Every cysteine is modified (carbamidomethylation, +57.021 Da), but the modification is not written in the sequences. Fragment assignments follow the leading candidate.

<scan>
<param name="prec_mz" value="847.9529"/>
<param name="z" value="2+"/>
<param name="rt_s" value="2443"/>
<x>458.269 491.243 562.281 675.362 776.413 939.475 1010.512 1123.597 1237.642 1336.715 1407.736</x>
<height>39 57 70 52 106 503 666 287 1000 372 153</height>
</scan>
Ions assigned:
- b5, 458.269
- y5, 491.243
- y6, 562.281
- y7, 675.362
- y8, 776.413
- y9, 939.475
- y10, 1010.512
- y11, 1123.597
- y12, 1237.642
- y13, 1336.715
- y14, 1407.736
Candidate peptides:
- STVAVNLAYTLAGMGAR [very high]
Elemental formula: C73H123N21O23S
Monoisotopic mass: 1693.8821 Da
Error: +5.4 ppm
Backbone bonds with an ion: 10 of 16
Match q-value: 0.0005
From protein: Fe-S cluster assembly factor HCF101, chloroplastic (HCF101, Q6STH5)
Protein's organism: Arabidopsis thaliana
Observed mass: 1693.891 Da
Residues the ladder does not order: S1-V3, G13-R17

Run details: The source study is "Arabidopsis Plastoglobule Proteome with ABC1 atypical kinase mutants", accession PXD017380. Taxon: Arabidopsis thaliana. Sample details: strain: Col-0; time: 2.5 weeks growth; medium: soil, 16 hour photoperiod. Enzyme used for proteolysis: trypsin. The instrument in this experiment was Q Exactive.